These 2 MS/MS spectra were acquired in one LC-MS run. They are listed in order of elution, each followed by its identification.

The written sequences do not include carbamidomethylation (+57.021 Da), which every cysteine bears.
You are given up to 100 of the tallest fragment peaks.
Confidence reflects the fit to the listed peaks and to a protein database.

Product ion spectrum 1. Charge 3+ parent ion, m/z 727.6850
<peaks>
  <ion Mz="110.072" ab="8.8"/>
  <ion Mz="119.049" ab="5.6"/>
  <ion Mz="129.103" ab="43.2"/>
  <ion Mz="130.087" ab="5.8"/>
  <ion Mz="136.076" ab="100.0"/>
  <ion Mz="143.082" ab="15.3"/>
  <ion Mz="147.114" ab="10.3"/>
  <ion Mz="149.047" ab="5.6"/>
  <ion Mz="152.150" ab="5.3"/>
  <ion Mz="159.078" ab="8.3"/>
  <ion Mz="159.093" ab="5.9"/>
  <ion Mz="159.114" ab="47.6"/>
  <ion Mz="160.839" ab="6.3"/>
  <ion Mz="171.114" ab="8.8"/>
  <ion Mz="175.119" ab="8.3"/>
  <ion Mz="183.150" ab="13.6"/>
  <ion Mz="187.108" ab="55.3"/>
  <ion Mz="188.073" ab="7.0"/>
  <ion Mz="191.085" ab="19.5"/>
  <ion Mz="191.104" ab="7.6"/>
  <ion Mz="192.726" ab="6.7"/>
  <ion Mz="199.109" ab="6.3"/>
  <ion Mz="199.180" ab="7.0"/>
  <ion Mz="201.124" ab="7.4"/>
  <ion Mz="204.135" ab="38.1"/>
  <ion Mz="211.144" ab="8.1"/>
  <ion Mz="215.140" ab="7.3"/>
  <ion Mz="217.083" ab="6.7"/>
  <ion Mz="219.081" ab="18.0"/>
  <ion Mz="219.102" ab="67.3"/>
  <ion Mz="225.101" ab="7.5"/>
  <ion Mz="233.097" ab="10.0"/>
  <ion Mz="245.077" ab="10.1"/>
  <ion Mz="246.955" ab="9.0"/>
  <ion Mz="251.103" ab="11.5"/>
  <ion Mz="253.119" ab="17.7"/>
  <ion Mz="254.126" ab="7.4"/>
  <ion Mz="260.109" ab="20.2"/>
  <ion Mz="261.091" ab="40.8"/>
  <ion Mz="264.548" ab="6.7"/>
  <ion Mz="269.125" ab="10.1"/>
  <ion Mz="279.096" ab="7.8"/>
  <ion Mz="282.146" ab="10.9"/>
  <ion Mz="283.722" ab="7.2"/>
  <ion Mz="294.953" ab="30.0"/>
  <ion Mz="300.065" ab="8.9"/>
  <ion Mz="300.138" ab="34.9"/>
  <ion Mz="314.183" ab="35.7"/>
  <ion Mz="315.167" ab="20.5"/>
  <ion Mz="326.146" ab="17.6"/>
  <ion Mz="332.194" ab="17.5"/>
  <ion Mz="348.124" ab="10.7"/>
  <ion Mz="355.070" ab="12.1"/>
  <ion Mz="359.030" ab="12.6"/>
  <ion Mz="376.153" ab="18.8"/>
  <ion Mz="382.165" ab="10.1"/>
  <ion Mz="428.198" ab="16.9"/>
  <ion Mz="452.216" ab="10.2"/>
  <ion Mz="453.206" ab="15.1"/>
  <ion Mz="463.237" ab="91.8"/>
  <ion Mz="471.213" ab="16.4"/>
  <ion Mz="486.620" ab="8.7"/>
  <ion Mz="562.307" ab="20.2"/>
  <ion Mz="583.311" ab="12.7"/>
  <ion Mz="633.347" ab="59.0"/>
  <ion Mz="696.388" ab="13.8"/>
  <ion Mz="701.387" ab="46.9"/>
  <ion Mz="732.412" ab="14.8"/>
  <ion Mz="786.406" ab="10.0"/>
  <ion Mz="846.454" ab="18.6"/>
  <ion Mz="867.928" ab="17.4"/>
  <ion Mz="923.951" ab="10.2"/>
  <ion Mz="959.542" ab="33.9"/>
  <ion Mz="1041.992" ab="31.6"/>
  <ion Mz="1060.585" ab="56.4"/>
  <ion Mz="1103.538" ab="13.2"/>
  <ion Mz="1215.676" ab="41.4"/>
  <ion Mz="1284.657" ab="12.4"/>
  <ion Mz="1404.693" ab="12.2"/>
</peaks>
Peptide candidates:
#1 VSMEYDTASHTLNVAVMQGK: secure, 99%
Ion assignments: 147.114 -> y1, 204.135 -> y2, 332.194 -> y3, 463.237 -> y4, 562.307 -> y5, 633.347 -> y6, 732.412 -> y7, 846.454 -> y8, 959.542 -> y9, 1060.585 -> y10, 786.406 -> y15++, 867.928 -> y16++, 187.108 -> b2, 129.103 -> y1-H2O, 130.087 -> y1-NH3, 314.183 -> y3-H2O, 315.167 -> y3-NH3, 923.951 -> y17-NH3++, 300.138 -> b3-H2O, 159.114 -> a2, 159.078 -> int AS, 171.114 -> int VA, 191.085 -> int SM-CO, 215.140 -> int TL, 217.083 -> int DT, 219.081 -> int SM, 225.101 -> int SH, 233.097 -> int ME-CO, 260.109 -> int MQ, 261.091 -> int ME, 326.146 -> int SHT, 348.124 -> int SME, 110.072 -> Imm-H, 136.076 -> Imm-Y

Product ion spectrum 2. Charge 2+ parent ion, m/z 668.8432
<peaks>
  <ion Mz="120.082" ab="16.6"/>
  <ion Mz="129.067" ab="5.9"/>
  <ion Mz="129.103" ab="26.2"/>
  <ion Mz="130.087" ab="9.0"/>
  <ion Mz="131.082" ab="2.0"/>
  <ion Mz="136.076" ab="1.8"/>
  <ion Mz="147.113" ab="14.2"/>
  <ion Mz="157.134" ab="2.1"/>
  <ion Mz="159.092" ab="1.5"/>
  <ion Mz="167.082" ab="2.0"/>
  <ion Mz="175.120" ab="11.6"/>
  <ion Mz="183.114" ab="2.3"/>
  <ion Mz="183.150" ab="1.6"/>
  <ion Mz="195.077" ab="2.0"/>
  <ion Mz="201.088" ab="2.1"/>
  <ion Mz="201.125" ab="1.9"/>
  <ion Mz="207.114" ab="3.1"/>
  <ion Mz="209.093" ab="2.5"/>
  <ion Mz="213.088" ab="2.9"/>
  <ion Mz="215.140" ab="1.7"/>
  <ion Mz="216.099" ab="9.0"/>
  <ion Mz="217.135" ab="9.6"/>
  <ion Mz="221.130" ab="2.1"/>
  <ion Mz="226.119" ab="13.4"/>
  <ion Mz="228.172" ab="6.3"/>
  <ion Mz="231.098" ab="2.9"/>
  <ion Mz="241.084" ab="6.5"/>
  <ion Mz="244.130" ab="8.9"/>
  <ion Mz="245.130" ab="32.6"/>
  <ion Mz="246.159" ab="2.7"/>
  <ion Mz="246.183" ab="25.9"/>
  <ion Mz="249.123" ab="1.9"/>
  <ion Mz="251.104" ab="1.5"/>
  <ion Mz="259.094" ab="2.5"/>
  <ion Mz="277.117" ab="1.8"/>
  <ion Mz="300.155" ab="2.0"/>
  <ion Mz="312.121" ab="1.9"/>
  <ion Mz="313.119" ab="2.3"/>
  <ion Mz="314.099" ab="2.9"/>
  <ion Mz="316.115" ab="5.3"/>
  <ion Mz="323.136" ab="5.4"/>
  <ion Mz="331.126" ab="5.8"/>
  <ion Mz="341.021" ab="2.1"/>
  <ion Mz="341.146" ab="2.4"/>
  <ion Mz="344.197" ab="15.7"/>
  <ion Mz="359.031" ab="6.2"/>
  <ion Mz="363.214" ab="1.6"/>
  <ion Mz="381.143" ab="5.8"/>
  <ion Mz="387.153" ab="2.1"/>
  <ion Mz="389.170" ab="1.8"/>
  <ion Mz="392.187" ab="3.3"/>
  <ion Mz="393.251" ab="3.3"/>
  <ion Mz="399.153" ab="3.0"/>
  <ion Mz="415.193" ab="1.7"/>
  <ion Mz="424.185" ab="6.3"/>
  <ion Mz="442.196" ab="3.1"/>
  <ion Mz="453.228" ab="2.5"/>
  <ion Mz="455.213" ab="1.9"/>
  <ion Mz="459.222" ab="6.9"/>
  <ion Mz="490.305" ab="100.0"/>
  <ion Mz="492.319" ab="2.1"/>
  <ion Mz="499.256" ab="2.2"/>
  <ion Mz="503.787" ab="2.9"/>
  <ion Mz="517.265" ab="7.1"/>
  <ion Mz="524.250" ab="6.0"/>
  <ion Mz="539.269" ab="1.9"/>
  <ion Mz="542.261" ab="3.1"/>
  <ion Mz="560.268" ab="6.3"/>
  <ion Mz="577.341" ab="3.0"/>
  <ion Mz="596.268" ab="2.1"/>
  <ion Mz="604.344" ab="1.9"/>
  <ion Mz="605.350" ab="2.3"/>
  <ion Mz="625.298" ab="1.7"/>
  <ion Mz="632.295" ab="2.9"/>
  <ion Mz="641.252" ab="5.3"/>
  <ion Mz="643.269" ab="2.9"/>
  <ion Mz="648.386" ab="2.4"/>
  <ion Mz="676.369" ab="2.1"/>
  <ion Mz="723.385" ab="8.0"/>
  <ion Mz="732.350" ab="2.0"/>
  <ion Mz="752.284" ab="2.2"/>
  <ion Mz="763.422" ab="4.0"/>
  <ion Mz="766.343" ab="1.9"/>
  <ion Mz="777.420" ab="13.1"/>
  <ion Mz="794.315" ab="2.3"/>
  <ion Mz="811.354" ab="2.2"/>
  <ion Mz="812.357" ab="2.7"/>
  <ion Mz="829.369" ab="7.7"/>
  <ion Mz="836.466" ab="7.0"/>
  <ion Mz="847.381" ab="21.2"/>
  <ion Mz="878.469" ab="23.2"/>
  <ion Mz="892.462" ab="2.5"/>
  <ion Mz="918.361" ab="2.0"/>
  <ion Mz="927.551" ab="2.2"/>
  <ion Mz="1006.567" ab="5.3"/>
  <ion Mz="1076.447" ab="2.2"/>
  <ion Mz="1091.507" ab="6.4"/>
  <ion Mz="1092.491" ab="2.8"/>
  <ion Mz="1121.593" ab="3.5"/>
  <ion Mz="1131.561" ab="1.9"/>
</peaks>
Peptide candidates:
#1 TNDKTTADPFVK: secure, 99%
Ion assignments: 147.113 -> y1, 246.183 -> y2, 393.251 -> y3, 490.305 -> y4, 676.369 -> y6, 777.420 -> y7, 878.469 -> y8, 1006.567 -> y9, 503.787 -> y9++, 1121.593 -> y10, 216.099 -> b2, 331.126 -> b3, 459.222 -> b4, 560.268 -> b5, 732.350 -> b7, 847.381 -> b8, 1091.507 -> b10, 129.103 -> y1-H2O, 130.087 -> y1-NH3, 228.172 -> y2-H2O, 313.119 -> b3-H2O, 314.099 -> b3-NH3, 442.196 -> b4-NH3, 542.261 -> b5-H2O, 829.369 -> b8-H2O, 415.193 -> b8-H2O++, 213.088 -> int DP, 217.135 -> int PF-CO, 244.130 -> int DK, 245.130 -> int PF, 344.197 -> int PFV, 389.170 -> int TTAD, 120.082 -> Imm-F

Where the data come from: The specimen is from Homo sapiens. Peptide fragmentation: HCD.